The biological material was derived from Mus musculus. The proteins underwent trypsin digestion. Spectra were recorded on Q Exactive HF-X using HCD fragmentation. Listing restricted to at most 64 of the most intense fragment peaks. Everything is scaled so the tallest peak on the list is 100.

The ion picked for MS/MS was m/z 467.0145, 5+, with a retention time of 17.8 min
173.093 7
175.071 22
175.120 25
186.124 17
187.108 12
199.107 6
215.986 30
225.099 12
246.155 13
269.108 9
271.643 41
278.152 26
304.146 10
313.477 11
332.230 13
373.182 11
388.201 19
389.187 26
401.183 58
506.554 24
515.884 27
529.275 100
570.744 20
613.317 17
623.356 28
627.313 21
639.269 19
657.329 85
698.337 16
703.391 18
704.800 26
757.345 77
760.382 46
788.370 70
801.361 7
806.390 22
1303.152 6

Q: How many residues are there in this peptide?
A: Residues: 19.

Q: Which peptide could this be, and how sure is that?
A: {"RRNDSGDHSDHMHYYQGKK": "confident, 99%"}

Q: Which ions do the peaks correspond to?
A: {"y3": 332.230, "y5": 623.356, "b4 2+": 271.643, "b7": 801.361, "b7 2+": 401.183, "b8 3+": 313.477, "b10 2+": 570.744, "b11 2+": 639.269, "b12 2+": 704.800, "b13 3+": 515.884, "y12-NH3 2+": 757.345}

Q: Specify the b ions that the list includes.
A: b4, b7, b8, b10, b11, b12 and b13.

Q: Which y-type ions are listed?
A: y3 and y5.

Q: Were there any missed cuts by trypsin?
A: Yes; the enzyme missed 3, after R1, R2 and K18.

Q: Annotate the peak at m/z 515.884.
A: Identity of m/z 515.884: b13 3+ - the first 13 residues (RRNDSGDHSDHMH), charge 3+.